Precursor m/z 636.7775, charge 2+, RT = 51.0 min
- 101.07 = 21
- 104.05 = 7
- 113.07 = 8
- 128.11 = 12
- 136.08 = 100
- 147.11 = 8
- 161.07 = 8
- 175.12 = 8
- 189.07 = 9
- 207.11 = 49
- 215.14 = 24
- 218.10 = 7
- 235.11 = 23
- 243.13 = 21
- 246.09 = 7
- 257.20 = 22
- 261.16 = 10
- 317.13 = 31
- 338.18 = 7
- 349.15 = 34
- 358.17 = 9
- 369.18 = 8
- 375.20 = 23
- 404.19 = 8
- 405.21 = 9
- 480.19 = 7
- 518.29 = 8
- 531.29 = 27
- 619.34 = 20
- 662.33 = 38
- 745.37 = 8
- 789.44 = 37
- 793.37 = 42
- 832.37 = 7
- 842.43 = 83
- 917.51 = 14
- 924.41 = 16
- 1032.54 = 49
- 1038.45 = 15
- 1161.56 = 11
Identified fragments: y1 +K (147.11), y2 +N (261.16), y3 +N (375.20), y5 +GV (531.29), y6 +M (662.33), y7 +M (793.37), y8 +M (924.41), y9 +N (1038.45), b2 +YA (235.11), b3 +N (349.15), b4 +M (480.19), a2 (207.11), int. MG-CO (161.07), int. MG (189.07), int. NM-CO (218.10), int. NM (246.09), int. ANM (317.13), immonium M (104.05), immonium Y (136.08)
Match: YANMMMGVNNK
Estimated probability: 99%
Modifications: none | Mass error: -4.4 ppm | Share of listed intensity explained: 54% | Backbone bonds with an ion: 8 of 10

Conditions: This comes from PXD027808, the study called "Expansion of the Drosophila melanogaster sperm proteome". Source species: Drosophila melanogaster. Conditions of this sample: strain: w1118; material: sperm from seminal vesicles; time: 7 days old; medium: cornmeal medium. Protease used: trypsin. Mass spectrometer used: Q Exactive.